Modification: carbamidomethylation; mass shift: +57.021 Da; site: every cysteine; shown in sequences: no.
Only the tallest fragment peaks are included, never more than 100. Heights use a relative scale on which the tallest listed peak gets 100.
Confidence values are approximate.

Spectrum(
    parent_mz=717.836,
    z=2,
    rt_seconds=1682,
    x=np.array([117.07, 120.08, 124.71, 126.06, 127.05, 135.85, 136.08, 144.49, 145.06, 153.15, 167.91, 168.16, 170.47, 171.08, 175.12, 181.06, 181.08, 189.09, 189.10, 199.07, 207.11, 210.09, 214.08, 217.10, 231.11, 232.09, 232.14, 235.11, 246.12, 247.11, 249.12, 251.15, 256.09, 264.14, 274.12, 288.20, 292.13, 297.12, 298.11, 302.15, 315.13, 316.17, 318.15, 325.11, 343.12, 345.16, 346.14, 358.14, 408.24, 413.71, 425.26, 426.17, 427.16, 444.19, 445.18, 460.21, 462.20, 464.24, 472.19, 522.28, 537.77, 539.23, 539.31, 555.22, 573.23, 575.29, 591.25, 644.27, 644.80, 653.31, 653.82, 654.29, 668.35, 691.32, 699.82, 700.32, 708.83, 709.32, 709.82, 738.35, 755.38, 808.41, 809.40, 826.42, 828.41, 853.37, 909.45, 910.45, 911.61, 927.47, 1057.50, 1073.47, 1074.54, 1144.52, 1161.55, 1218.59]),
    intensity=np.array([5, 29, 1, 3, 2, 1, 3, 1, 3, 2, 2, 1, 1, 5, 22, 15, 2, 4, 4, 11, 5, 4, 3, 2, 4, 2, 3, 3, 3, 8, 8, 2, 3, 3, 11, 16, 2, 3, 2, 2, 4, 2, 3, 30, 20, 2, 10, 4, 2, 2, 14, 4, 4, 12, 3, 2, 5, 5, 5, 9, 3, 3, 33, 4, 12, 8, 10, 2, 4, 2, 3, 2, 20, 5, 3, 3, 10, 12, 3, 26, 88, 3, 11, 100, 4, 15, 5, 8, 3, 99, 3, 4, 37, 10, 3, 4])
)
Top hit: ESGSFTASENHLR, probability 0.99
Molecular formula: C59H91N19O23; Cleavages seen: 11 of 12; Protein match: Tumor necrosis factor receptor superfamily member 1A (TNFRSF1A, P19438); Position in protein: 85-97
Peak identities:
* 117.07 = int SG-CO
* 120.08 = F immonium
* 127.05 = int SG-H2O
* 145.06 = int SG
* 175.12 = y1
* 189.09 = a2
* 199.07 = b2-H2O
* 207.11 = int SF-CO
* 214.08 = int SGS-H2O
* 217.10 = int SF-H2O
* 231.11 = int FT-H2O
* 232.09 = int SGS
* 235.11 = int SF
* 249.12 = int FT
* 256.09 = b3-H2O
* 274.12 = int GSF-H2O
* 288.20 = y2
* 292.13 = int GSF
* 343.12 = b4-H2O
* 408.24 = y3-NH3
* 413.71 = y7^2
* 425.26 = y3
* 464.24 = y8^2
* 522.28 = y4-NH3
* 537.77 = y9^2
* 539.31 = y4
* 591.25 = b6-H2O
* 644.80 = y12-NH3^2
* 653.31 = y12^2
* 653.82 = y12^2+i
* 668.35 = y5
* 708.83 = precursor-H2O^2
* 709.32 = precursor-NH3^2
* 738.35 = y6-NH3
* 755.38 = y6
* 808.41 = y7-H2O
* 826.42 = y7
* 909.45 = y8-H2O
* 927.47 = y8
* 1074.54 = y9
* 1218.59 = y11

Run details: The sample was prepared from Homo sapiens. Fragmented using HCD.